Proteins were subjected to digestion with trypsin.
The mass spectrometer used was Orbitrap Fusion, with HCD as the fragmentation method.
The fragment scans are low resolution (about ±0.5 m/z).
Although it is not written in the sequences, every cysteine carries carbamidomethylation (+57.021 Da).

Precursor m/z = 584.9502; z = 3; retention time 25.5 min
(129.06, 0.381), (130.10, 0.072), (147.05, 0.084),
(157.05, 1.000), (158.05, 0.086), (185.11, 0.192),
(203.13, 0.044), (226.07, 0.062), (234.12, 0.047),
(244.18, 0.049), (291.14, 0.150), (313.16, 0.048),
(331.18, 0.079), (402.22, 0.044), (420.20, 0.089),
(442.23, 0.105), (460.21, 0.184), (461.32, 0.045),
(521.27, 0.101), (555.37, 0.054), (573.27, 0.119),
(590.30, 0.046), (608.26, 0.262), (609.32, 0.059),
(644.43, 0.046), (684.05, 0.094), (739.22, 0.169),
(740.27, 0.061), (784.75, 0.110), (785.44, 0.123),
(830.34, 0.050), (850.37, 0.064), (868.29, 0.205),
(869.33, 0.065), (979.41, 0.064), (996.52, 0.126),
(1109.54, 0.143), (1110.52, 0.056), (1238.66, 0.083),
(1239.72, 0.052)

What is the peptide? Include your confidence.
AISDKELQEMSTEGSK, probability 0.99

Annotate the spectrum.
129.06 -> y1-H2O, 147.05 -> y1, 157.05 -> a2, 185.11 -> b2, 234.12 -> y2, 244.18 -> a3, 291.14 -> y3, 402.22 -> y4-H2O, 420.20 -> y4, 521.27 -> y5, 555.37 -> y10^2, 573.27 -> b10^2, 590.30 -> y6-H2O, 608.26 -> y6, 609.32 -> y6+i, 644.43 -> b6, 684.05 -> y12^2, 739.22 -> y7, 784.75 -> y14^2, 850.37 -> y8-H2O, 868.29 -> y8, 869.33 -> y8+i, 979.41 -> y9-NH3, 996.52 -> b9-H2O or y9, 1109.54 -> y10, 1110.52 -> y10+i, 1238.66 -> y11, 1239.72 -> y11+i

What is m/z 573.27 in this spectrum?
That peak, m/z 573.27, is b10^2: the first 10 residues (AISDKELQEM), charge 2+.

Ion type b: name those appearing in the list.
b2, b6 and b10.

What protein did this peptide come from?
Clusterin (CLU, Q29549), residues 25 to 40 (shared; other genes: 7).